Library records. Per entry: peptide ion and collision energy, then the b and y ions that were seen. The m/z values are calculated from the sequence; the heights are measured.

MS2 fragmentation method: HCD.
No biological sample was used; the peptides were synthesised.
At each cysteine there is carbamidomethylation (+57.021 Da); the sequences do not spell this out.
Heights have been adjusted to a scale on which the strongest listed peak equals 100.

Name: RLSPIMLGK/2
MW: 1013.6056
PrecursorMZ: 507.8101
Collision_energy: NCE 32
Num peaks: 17
147.113 32 y1
204.134 90 y2
227.642 1 b4^2
270.192 3 b2
317.218 35 y3
349.705 5 b6^2
357.224 6 b3
434.757 2 b8^2
448.259 13 y4
454.277 3 b4
567.361 65 b5
658.396 3 y6
698.402 100 b6
745.428 2 y7
811.486 50 b7
858.512 2 y8
868.507 37 b8

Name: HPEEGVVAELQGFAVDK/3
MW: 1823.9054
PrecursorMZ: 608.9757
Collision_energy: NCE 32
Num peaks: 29
147.113 9 y1
235.119 21 b2
262.140 38 y2
325.151 4 b6^2
361.208 20 y3
364.162 2 b3
374.685 16 b7^2
382.701 3 y7^2
410.203 20 b8^2
432.245 25 y4
439.243 6 y8^2
474.725 6 b9^2
493.204 2 b4
531.267 3 b10^2
550.226 16 b5
579.314 15 y5
623.807 7 b12^2
636.335 100 y6
649.294 89 b6
748.362 84 b7
764.394 45 y7
819.400 40 b8
877.478 31 y8
948.442 66 b9
1006.520 15 y9
1061.526 8 b10
1077.557 13 y10
1176.626 1 y11
1246.606 1 b12

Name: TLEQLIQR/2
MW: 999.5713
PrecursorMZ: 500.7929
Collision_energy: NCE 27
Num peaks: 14
175.119 10 y1
215.139 53 b2
303.178 20 y2
344.182 9 b3
393.727 4 y6^2
416.262 26 y3
450.269 4 y7^2
472.240 4 b4
529.346 25 y4
585.324 4 b5
657.404 34 y5
698.408 1 b6
786.447 100 y6
899.531 3 y7

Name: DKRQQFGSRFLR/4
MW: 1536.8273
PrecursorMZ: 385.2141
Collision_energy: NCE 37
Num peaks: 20
175.119 72 y1
200.619 4 b3^2
244.129 2 b2
264.648 6 b4^2
288.203 23 y2
296.190 3 y4^2
339.706 9 y5^2
368.217 100 y6^2
368.528 3 b9^3
380.209 3 y9^3
400.230 11 b3
430.722 6 b7^2
432.242 52 y10^3
435.271 43 y3
441.751 63 y7^2
474.941 15 y11^3
505.780 13 y8^2
528.289 6 b4
552.289 9 b9^2
569.809 17 y9^2

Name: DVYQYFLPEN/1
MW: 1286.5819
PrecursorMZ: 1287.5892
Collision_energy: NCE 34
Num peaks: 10
215.103 17 b2
262.103 7 y2
359.156 100 y3
378.166 37 b3
472.240 26 y4
506.225 53 b4
619.309 3 y5
669.288 54 b5
816.356 10 b6
929.440 3 b7

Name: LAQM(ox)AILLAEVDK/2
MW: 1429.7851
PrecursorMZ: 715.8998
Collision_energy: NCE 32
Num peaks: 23
147.113 21 y1
185.128 30 b2
262.140 37 y2
313.187 35 b3
361.208 31 y3
460.222 18 b4
490.251 25 y4
531.260 20 b5
559.810 3 y10^2
561.288 60 y5
623.839 7 y11^2
644.344 10 b6
659.358 3 y12^2
674.372 61 y6
757.428 9 b7
787.456 100 y7
870.512 3 b8
900.540 54 y8
941.549 2 b9
971.577 63 y9
1118.613 31 y10
1246.671 6 y11
1317.708 3 y12